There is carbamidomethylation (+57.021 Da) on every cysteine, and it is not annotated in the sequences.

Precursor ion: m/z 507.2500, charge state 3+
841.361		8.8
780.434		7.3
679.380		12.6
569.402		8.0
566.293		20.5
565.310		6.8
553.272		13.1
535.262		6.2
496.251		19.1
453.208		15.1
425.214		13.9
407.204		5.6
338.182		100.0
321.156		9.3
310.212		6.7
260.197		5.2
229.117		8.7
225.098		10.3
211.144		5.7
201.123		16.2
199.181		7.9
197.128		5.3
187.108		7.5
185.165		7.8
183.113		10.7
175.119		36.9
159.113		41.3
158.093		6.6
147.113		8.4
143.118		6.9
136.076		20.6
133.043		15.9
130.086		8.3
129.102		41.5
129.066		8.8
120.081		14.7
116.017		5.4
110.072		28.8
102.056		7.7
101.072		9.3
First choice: HSSLAGCQIIN[Deamidated]YR [secure]
Chemical formula: C64H102N20O21S | Calculated mass: 1518.7249 Da | Error: +2.1 ppm | Intensity explained: 66% | Bonds covered: 9 of 12 | Source protein: Clathrin heavy chain 1 (CLTC, Q00610) | Location: 145-157 | Organism: Homo sapiens | Neutral mass: 1518.728 Da | Stretches of unproven order: H1-S2, S3-L4, C7-Q8
Explained peaks: 338.18 = y2 | 175.12 = y1 | 110.07 = imm(H) | 136.08 = imm(Y) | 566.29 = y4 | 496.25 = b5 | 201.12 = internal SL | 133.04 = imm(C(cam)) | 453.21 = y3 | 425.21 = b4 | 553.27 = b6 | 679.38 = y5 | 183.11 = internal SL-H2O | 225.10 = b2 | 101.07 = imm(Q) | 321.16 = y2-NH3 | 129.07 = internal AG | 841.36 = b8 | 229.12 = internal IN[Deamidated] | 158.09 = y1-NH3 | 535.26 = b6-H2O | 407.20 = b4-H2O

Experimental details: The biological source of the sample is Homo sapiens. Experimental condition: material: primary fibroblasts; treatment: interleukin 1-beta; extract: cytoplasmic fraction; method: Q Exactive, data-dependent, label-free. Protease: trypsin. The experiment used HCD for fragmentation.